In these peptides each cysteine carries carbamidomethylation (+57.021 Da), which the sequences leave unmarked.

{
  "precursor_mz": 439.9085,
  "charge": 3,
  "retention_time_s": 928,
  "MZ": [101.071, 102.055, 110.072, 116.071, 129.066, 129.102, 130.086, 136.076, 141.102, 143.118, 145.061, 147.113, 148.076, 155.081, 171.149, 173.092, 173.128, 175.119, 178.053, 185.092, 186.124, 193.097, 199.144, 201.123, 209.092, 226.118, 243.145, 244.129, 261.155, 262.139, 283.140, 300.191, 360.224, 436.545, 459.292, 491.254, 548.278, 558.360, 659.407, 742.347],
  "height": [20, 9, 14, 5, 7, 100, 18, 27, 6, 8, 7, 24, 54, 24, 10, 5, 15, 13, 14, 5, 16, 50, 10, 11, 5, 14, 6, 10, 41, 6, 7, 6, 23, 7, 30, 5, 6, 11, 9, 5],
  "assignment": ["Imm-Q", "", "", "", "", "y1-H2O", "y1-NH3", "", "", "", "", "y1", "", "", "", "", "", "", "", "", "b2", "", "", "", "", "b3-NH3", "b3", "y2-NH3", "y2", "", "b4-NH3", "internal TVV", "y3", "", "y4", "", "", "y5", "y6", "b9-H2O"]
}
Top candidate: GKGGSGSQTVVVNK
P(correct): 0.99
Modified residues: none | Matched intensity: 51% | Neutral mass: 1316.704 Da | Residues whose order the peaks leave open: G1-K2, G4-Q8

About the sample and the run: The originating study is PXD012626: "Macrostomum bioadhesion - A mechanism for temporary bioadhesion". Origin (species): Macrostomum lignano. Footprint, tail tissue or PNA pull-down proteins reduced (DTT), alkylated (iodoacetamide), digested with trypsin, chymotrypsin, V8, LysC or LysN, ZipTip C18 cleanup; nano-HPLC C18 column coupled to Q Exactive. Sample conditions: strain: DV1; material: adhesive footprints. Digestion of the proteins employed trypsin. MS instrument: Q Exactive | fragmentation: HCD.